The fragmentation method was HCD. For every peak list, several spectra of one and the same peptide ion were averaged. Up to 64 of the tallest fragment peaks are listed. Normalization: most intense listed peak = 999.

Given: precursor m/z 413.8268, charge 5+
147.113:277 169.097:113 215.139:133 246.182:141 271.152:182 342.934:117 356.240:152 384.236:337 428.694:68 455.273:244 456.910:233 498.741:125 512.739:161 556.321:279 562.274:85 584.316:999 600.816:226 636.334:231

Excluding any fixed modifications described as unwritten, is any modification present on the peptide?
No.

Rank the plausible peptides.
RNLAELPASAAHSHQHVVK
Confidence: very strong, 99%
Close rivals: none close

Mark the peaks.
| m/z | ion |
|---|---|
| 147.113 | y1+ |
| 169.097 | PA internal |
| 246.182 | y2+ |
| 271.152 | b2+ |
| 356.240 | a3+ |
| 384.236 | b3+ |
| 455.273 | b4+ |
| 456.910 | y13+++ |
| 556.321 | a5+ |
| 584.316 | b5+ |
| 600.816 | y11++ |
| 636.334 | y12++ |

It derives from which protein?
Zinc chaperone YeiR (yeiR, P33030), residues 196 to 214.

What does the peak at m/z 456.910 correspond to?
m/z 456.910 is due to y13+++, that is, the last 13 residues (PASAAHSHQHVVK), charge 3+.

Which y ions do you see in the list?
y1, y2, y11, y12 and y13.

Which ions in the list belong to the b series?
b2, b3, b4 and b5.